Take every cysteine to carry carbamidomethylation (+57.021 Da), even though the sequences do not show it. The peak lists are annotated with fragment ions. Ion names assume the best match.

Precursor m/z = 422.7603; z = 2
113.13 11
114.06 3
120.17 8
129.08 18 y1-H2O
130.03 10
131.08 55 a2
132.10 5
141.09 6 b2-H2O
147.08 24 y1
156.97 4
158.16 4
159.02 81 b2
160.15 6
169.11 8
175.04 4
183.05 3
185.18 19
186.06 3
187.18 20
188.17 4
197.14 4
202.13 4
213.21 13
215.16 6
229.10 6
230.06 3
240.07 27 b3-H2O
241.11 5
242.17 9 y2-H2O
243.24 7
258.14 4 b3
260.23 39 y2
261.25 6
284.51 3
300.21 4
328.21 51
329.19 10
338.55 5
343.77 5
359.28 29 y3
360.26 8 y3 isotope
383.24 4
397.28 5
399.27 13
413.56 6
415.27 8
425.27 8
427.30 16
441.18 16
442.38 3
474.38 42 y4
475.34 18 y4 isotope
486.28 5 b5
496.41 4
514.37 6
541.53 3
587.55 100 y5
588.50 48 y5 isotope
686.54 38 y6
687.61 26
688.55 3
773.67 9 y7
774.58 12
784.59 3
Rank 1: ASVLDVLK, high
Modifications: none
Monoisotopic mass: 843.5066 Da
Explained intensity: 59%
Bond coverage: 7 of 7
From protein: Small ribosomal subunit protein uS8 (rpsH, A0A1S1PAI5)
Species: Methylorubrum extorquens
Order not shown by the fragments: none

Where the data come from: The sample analysed here came from Methylorubrum extorquens PA1. Sample conditions: strain: PA1; material: bacterial cells. The sample was digested using trypsin. Instrument and fragmentation method: Orbitrap Fusion, HCD. Fragment m/z values are accurate only to about 0.5.